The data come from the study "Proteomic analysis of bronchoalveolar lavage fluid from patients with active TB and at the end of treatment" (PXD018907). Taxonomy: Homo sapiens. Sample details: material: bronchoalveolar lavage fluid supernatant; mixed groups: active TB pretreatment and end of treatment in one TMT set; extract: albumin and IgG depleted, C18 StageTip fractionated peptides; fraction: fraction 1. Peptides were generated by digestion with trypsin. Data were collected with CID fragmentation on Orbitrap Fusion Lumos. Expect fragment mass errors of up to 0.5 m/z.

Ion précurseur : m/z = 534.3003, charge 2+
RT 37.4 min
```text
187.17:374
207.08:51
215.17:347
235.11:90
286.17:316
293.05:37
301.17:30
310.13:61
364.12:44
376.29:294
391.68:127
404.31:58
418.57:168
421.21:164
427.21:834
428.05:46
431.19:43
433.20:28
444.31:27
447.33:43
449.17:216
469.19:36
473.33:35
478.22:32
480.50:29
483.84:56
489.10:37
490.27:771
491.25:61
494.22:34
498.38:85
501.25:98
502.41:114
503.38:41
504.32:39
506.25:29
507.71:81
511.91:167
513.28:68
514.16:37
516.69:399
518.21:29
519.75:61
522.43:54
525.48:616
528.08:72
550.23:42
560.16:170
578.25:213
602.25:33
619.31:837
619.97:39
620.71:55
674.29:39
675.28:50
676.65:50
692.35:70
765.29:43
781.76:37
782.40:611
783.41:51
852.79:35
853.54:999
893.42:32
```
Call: TIAYENK[TMT6plex] (high, 99%)
PTMs: a TMT 6/10/11-plex tag on K7
Formula: C45[13C]4H79N10[15N]O15
Share of listed intensity explained: 74%
Protein: Galectin-3-binding protein (LGALS3BP, Q08380)
Position in protein: 515-521
Organism: Homo sapiens
Precursor neutral mass: 1066.586 Da
Order not shown by the fragments: T1-I2
Labelled peaks:
```text
187.17:374 = a(2)
207.08:51 = n/a
215.17:347 = b(2)
235.11:90 = n/a
286.17:316 = b(3)
293.05:37 = n/a
301.17:30 = n/a
310.13:61 = n/a
364.12:44 = n/a
376.29:294 = y(1)
391.68:127 = y(4) 2+
404.31:58 = n/a
418.57:168 = n/a
421.21:164 = a(4)
427.21:834 = y(5) 2+
428.05:46 = n/a
431.19:43 = b(4)-H2O
433.20:28 = n/a
444.31:27 = n/a
447.33:43 = n/a
449.17:216 = b(4)
469.19:36 = n/a
473.33:35 = y(2)-NH3
478.22:32 = n/a
480.50:29 = n/a
483.84:56 = n/a
489.10:37 = n/a
490.27:771 = y(2)
491.25:61 = y(2) M+1
494.22:34 = n/a
498.38:85 = n/a
501.25:98 = n/a
502.41:114 = n/a
503.38:41 = n/a
504.32:39 = n/a
506.25:29 = n/a
507.71:81 = n/a
511.91:167 = n/a
513.28:68 = n/a
514.16:37 = n/a
516.69:399 = n/a
518.21:29 = n/a
519.75:61 = n/a
522.43:54 = n/a
525.48:616 = prec-H2O 2+
528.08:72 = n/a
550.23:42 = a(5)
560.16:170 = b(5)-H2O
578.25:213 = b(5)
602.25:33 = n/a
619.31:837 = y(3)
619.97:39 = n/a
620.71:55 = n/a
674.29:39 = b(6)-H2O
675.28:50 = b(6)-NH3
676.65:50 = n/a
692.35:70 = b(6)
765.29:43 = n/a
781.76:37 = n/a
782.40:611 = y(4)
783.41:51 = y(4) M+1
852.79:35 = n/a
853.54:999 = y(5)
893.42:32 = n/a
```